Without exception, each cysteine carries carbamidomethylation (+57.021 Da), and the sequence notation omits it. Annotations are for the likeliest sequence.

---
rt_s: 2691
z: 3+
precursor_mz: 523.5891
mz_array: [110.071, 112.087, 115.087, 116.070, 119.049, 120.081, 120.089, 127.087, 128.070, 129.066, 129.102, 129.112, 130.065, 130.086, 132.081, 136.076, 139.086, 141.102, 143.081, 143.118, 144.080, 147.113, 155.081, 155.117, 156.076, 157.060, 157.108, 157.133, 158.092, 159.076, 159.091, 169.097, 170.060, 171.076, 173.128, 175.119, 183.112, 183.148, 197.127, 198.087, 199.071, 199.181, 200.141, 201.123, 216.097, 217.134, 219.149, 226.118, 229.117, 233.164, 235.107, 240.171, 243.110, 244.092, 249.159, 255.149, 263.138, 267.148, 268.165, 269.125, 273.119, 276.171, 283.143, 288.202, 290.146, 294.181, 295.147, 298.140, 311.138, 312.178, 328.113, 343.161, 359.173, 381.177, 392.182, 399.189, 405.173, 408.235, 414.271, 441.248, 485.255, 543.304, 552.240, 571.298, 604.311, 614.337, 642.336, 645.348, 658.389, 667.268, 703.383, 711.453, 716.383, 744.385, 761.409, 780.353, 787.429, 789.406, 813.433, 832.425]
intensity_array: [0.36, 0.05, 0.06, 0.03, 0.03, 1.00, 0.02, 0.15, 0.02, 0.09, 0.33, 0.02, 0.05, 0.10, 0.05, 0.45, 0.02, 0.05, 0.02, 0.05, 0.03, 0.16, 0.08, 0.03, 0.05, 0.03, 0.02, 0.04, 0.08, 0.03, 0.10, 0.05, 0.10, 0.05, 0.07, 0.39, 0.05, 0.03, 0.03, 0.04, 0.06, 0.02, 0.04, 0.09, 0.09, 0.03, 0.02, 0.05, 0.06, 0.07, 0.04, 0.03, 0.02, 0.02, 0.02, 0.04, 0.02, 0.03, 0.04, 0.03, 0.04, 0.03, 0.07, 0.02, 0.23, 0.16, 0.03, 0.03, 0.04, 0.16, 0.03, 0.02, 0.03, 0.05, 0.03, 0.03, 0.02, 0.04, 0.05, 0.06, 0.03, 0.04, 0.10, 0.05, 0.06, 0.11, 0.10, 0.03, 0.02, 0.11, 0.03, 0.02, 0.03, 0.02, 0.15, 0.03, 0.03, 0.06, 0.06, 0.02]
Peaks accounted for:
- y1 +R, 175.119
- y2 +D, 290.146
- y3 +D, 405.173
- y4 +F, 552.240
- y5 +D, 667.268
- y6 +I, 780.353
- b4, 408.235
- b5 +Y, 571.298
- b6 +A, 642.336
- b7 +F, 789.406
- y1-H2O, 157.108
- y1-NH3, 158.092
- y2-NH3, 273.119
- a1, 129.112
- a5, 543.304
- a6, 614.337
- a7, 761.409
- imm(R-NH3), 112.087
- imm(F), 120.081
- imm(Y), 136.076
Peptide call: RPPGYAFIDFDDR
How sure: secure, 99%
PTMs: none
Error: +2.2 ppm
Intensity explained: 41%
Cleavages seen: 9 of 12

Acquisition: Digestion was done with trypsin. Fragmentation | HCD.